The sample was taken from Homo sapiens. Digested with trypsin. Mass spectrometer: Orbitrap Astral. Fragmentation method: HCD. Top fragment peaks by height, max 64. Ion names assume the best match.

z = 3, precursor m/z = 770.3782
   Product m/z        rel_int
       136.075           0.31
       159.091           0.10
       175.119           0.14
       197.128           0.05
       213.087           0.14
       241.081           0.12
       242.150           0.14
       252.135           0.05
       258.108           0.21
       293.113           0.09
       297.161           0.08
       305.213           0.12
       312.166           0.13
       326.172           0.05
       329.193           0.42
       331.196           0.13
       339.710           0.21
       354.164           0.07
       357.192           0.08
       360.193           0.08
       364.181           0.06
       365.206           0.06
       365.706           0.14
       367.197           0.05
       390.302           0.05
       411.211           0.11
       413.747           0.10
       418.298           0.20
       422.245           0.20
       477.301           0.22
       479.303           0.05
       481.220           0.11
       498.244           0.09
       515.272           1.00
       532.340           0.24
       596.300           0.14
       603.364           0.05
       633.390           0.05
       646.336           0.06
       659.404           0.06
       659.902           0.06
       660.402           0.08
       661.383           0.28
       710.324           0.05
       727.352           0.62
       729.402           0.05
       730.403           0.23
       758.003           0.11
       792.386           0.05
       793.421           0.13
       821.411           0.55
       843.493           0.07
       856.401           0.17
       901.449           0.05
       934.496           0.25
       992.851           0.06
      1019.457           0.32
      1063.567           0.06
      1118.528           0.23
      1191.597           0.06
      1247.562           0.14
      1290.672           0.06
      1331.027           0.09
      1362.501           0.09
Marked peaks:
175.119 y1
329.193 y3
515.272 y4
727.352 y6
364.181 y6++
856.401 y7
1019.457 y8
1118.528 y9
1247.562 y10
418.298 b1
532.340 b2
661.383 b3
821.411 b4
934.496 b5
1191.597 b7
1290.672 b8
312.166 y3-NH3
498.244 y4-NH3
710.324 y6-NH3
390.302 a1
633.390 a3
793.421 a4
213.087 int PD
242.150 int LQ
258.108 int QE
293.113 int YE
136.075 imm Y
159.091 imm W
305.213 whole tag
Match: [TMTpro]-LNEC[Carbamidomethyl]LQEVYEPDWPGR (99%)
Elemental formula: C96[13C]7H154N24[15N]2O32S; Calculated mass: 2308.1119 Da; Error: +0.4 ppm; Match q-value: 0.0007; Protein match: Myc box-dependent-interacting protein 1 (BIN1, O00499); Protein's organism: Homo sapiens; Order not fixed by the main ion series: P11-D12, P14-G15